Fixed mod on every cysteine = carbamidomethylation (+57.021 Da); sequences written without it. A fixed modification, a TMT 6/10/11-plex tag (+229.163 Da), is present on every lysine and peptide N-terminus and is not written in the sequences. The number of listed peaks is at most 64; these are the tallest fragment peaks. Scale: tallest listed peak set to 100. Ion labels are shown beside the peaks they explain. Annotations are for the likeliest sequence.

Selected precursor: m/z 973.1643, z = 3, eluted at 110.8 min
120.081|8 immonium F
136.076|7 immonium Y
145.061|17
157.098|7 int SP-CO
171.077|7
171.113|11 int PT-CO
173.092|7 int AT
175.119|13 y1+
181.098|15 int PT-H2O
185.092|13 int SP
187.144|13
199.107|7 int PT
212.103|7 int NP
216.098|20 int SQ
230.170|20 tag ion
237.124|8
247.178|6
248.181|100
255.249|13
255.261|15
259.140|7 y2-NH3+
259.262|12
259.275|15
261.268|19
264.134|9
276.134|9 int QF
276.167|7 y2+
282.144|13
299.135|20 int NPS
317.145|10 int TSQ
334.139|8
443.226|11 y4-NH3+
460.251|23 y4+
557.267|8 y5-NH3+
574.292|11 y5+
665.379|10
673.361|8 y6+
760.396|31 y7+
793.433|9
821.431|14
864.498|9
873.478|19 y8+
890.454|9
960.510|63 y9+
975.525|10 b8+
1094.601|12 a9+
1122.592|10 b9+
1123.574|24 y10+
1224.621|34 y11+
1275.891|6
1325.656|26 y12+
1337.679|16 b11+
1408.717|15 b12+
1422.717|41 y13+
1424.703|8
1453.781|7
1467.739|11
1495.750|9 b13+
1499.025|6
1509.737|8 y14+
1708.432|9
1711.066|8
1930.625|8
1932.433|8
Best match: SGATITSQFQSASPTTYSLSVNPSTR, 0.99
Modifications: only the fixed ones
Calculated mass: 2916.4668 Da
Explained intensity: 60%
Bonds covered: 16 of 25
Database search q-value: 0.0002
Taxon: Mytilus galloprovincialis
Measured neutral mass: 2916.471 Da
Order taken from the database: S1-Q8, Q10-S11, P23-S24

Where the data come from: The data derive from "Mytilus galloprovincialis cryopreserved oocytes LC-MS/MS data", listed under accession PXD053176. This sample is of Mytilus galloprovincialis origin. Sample conditions: material: oocytes; multiplexed conditions: seawater control, DMSO 1.5 M, ethylene glycol 1.5 M, each cryoprotectant with flash freezing or monitored slow freezing; fraction: 6. enzyme=trypsin. Tandem mass spectra were obtained on LTQ Orbitrap Elite.